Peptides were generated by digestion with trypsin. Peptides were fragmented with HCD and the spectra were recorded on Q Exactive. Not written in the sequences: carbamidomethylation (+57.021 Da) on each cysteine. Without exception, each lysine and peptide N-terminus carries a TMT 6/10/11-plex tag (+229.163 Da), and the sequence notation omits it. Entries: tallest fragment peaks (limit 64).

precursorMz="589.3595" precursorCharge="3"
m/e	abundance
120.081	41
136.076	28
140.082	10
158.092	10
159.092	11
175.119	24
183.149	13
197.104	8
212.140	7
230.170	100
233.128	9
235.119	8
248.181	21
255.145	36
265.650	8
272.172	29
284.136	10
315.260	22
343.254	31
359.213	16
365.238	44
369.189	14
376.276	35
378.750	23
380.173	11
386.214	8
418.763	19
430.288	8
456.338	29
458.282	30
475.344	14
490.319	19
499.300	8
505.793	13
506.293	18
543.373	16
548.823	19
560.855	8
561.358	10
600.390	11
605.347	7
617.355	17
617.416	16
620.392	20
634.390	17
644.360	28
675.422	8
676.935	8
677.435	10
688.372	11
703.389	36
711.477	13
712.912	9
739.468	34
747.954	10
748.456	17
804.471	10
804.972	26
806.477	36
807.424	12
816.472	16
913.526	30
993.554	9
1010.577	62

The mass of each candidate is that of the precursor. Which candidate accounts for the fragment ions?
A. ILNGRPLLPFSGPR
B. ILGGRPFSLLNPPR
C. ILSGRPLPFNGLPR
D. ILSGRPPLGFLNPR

ILSGRPPLGFLNPR, labeled D. Tally of matched b and y ions: 5 for A, 5 for B, 12 for C and 17 for D.

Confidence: 99%
Fragment annotation:
mz,ion
120.081,imm F
158.092,y(1)-NH3
175.119,y(1)
230.170,intact tag
255.145,y(2)-NH3
272.172,y(2)
315.260,a(1)
343.254,b(1)
369.189,y(3)-NH3
378.750,b(5)^2
386.214,y(3)
418.763,b(6)-NH3^2
456.338,b(2)
499.300,y(4)
505.793,y(9)^2
543.373,b(3)
560.855,b(9)^2
561.358,b(9)^2 isotope
600.390,b(4)
634.390,b(10)^2
703.389,y(6)
739.468,b(5)-NH3
747.954,b(12)^2
748.456,b(12)^2 isotope
816.472,y(7)
913.526,y(8)
993.554,y(9)-NH3
1010.577,y(9)